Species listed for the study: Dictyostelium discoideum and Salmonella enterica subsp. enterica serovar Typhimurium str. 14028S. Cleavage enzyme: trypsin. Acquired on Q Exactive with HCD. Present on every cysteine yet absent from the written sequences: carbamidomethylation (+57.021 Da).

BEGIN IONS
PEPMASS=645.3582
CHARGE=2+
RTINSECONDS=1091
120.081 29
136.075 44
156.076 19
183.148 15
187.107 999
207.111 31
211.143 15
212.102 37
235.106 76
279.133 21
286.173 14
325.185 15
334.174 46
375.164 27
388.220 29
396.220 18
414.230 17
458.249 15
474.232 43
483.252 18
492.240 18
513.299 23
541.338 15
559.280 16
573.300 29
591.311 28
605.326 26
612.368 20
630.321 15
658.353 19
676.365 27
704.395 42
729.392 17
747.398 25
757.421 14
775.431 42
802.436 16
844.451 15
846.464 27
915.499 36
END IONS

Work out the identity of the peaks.
- y2 +PA, 187.107
- y3 +V, 286.173
- b2 +YA, 235.106
- b3 +V, 334.174
- b6 +VSA, 591.311
- b7 +L, 704.395
- b8 +A, 775.431
- b9 +A, 846.464
- b6-H2O, 573.300
- b8-H2O, 757.421
- a2, 207.111
- imm. Y, 136.075

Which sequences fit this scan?
YAVVSALAASAVPA, 99%